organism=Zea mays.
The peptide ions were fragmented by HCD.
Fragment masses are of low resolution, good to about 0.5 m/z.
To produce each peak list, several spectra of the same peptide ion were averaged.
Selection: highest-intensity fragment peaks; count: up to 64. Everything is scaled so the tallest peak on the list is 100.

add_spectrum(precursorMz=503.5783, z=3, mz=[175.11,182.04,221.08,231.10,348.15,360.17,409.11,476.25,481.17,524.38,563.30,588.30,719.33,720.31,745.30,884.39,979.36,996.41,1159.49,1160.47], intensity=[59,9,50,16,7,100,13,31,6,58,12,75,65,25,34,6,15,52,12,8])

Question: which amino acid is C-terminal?
Arginine, R.

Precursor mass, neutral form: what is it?
Applying (m/z − 1.00728) × 3 yields 1507.713 Da.

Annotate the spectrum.
360.17 y3, 588.30 y5, 719.33 y6, 175.11 y1, 996.41 y8, 221.08 a2, 720.31 y6 isotope, 231.10 b2-H2O, 979.36 y8-NH3, 1159.49 y9, 1160.47 y9 isotope

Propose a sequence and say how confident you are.
FTTYNYMIDGKR
Match probability: 99%

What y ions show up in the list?
y1, y3, y5, y6, y8 and y9.

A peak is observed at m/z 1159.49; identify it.
m/z 1159.49: y9, the last 9 residues (YNYMIDGKR), charge 1+.

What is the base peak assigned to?
The peak at m/z 360.17 comes from y3, that is, the last 3 residues (GKR), charge 1+.